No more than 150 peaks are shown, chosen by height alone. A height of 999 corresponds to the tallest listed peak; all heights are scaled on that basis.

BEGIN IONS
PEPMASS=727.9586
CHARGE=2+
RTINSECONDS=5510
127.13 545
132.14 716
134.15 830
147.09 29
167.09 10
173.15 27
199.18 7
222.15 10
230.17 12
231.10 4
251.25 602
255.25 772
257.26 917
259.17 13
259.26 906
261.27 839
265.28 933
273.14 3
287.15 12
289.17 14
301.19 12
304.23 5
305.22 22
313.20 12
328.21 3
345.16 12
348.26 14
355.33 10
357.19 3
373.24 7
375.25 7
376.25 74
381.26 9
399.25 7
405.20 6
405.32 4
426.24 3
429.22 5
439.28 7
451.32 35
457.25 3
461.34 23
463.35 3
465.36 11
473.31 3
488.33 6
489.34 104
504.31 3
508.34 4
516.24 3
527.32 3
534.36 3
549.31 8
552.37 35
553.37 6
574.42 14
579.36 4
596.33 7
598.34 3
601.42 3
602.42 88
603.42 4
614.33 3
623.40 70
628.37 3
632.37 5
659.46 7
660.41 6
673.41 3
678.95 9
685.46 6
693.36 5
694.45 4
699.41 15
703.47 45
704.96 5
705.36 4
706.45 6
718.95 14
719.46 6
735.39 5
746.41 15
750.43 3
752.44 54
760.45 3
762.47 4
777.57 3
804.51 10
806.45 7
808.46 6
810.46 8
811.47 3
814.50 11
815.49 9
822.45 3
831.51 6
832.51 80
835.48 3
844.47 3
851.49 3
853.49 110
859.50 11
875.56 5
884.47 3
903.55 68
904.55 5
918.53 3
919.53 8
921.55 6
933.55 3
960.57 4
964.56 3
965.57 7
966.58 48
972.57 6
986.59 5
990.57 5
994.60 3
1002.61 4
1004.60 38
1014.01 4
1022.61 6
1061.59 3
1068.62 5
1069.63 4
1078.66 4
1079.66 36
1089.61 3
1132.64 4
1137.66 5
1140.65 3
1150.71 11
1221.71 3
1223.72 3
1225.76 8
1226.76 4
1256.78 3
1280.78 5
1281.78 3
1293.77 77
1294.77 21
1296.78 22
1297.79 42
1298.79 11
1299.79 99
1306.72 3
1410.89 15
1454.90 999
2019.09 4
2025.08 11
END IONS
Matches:
* (tmtpro)-ALITEATK(tmtpro) (0.90)
Molecular formula: C53[13C]14H117N11[15N]4O19; Calculated monoisotopic mass: 1453.9001 Da; Precursor mass error: +1.7 ppm; Matched intensity: 41%; Bond coverage: 7 of 7; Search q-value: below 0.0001; Measured neutral mass: 1453.903 Da; Residues the ladder does not order: none
Explained peaks:
451.32: y1+
552.37: y2+
623.40: y3+
752.44: y4+
853.49: y5+
966.58: y6+
1079.66: y7+
376.25: b1+
489.34: b2+
602.42: b3+
703.47: b4+
832.51: b5+
903.55: b6+
1004.60: b7+
534.36: y2-H2O+
835.48: y5-H2O+
685.46: b4-H2O+
814.50: b5-H2O+
986.59: b7-H2O+
348.26: a1+
461.34: a2+
574.42: a3+
804.51: a5+
718.95: precursor-H2O++
1454.90: precursor+
305.22: intact tag
127.13: reporter
132.14: reporter
134.15: reporter
553.37: y2+ isotope
603.42: b3+ isotope
719.46: precursor-H2O++ isotope
904.55: b6+ isotope

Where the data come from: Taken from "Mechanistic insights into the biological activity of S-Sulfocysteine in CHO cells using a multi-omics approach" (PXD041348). Origin (species): Cricetulus griseus. Experimental condition: run type: fraction series; strain: CHO-K1 GS; material: cells; extract: tryptic peptides, high pH reversed-phase fraction; fraction: fraction 3. Enzymatic digestion was performed using trypsin. Run on timsTOF Pro.